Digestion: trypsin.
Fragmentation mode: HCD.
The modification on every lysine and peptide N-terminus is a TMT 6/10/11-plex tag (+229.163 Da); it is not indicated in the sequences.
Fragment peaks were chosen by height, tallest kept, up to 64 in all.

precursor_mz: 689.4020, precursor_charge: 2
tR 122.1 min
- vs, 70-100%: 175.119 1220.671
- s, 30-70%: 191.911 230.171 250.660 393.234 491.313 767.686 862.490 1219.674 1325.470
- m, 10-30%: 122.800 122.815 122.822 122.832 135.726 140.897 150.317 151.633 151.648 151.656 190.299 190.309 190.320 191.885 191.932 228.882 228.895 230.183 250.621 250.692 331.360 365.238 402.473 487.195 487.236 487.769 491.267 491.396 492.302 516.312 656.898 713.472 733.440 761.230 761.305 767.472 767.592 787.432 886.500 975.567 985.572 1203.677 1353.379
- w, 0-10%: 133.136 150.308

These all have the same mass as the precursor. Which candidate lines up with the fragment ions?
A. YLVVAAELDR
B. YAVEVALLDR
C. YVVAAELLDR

The answer is C, YVVAAELLDR. The matched b and y ions number 5 for A, 7 for B and 11 for C.

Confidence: 0.99
Interpreted peaks:
y1 175.119
whole tag 230.171
b6 862.490
b1 393.234
y9 985.572
y8 886.500
b7 975.567
b2 492.302
y4 516.312
b9 1203.677
a1 365.238
b5 733.440
y7 787.432